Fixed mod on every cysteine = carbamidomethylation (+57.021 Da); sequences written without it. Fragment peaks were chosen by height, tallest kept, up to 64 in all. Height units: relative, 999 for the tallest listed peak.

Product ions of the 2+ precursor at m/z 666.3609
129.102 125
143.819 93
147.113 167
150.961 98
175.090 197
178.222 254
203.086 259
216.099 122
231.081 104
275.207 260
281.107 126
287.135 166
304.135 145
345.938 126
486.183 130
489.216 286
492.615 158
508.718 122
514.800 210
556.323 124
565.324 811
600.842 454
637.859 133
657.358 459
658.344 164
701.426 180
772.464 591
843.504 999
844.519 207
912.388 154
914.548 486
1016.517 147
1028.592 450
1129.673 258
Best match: MATNAAAQNAIKK
P(correct): 0.99
Precursor error: +3.4 ppm
Share of listed intensity explained: 72%
Cleavages seen: 8 of 12
Organism: Mus musculus
Observed mass: 1330.707 Da
Order not shown by the fragments: A7-I11
Identified fragments:
y1-H2O 129.102
y1 147.113
a2 175.090
b2 203.086
internal-TN 216.099
y2 275.207
internal-ATN 287.135
b3 304.135
b5 489.216
y10++ 514.800
y11-H2O++ 556.323
y11++ 565.324
y12++ 600.842
precursor-H2O++ 657.358
y7 772.464
y8 843.504
y9 914.548
y10 1028.592

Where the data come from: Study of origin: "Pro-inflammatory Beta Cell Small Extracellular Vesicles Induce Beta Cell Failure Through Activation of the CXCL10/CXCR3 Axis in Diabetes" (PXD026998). Derived from Mus musculus. Sample details: strain: MIN6; material: small extracellular vesicles from beta cells. Protein cleavage by trypsin. Precursors were fragmented using HCD; instrument: Orbitrap Fusion Lumos.